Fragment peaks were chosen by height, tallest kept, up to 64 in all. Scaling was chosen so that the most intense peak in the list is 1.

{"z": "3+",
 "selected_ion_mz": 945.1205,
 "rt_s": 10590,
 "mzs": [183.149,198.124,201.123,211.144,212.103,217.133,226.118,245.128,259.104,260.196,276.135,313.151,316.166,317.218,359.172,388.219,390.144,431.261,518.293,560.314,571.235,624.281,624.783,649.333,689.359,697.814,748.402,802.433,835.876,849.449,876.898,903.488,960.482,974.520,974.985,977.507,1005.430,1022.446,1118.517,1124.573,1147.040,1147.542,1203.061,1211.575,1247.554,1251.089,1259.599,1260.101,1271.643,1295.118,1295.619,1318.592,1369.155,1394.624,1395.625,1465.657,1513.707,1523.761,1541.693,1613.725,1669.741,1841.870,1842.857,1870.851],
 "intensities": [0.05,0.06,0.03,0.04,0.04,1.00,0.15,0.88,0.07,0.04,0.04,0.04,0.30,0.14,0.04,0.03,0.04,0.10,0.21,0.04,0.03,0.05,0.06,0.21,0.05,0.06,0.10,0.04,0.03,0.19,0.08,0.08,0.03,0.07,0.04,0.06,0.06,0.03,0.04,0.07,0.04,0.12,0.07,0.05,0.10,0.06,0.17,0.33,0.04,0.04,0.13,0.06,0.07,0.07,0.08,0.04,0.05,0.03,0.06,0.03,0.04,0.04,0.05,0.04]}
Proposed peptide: PFAPQSEEYRDLEFFQTVMSNGLK (confidence 99%)
Modifications: none
Elemental formula: C128H189N31O40S
Calculated mass: 2832.3429 Da
Error: -1.1 ppm
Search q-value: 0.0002
From protein: L-cysteine S-thiosulfotransferase subunit SoxA (soxA, Q8KDM7)
Position in protein: 255-278
Neutral mass: 2832.340 Da
Assigned peaks: 198.124 is internal PQ-CO, 201.123 is internal TV, 217.133 is a2, 226.118 is internal PQ, 245.128 is b2, 259.104 is internal SNG, 260.196 is y2, 276.135 is internal FQ, 313.151 is internal PQS, 316.166 is b3, 317.218 is y3, 390.144 is internal MSNG, 431.261 is y4, 518.293 is y5, 571.235 is internal PQSEE, 649.333 is y6, 748.402 is y7, 849.449 is y8, 960.482 is y9-NH3, 977.507 is y9, 1124.573 is y10, 1147.040 is y19^2, 1251.089 is y21-NH3^2, 1259.599 is y21^2, 1260.101 is y21^2+i, 1271.643 is y11, 1295.118 is y22^2

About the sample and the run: Sample organism: Chlorobaculum tepidum TLS. The sample: material: whole cell lysate; time: 40 hours post incubation. Enzymatic digestion was performed using trypsin. Dissociation method: HCD.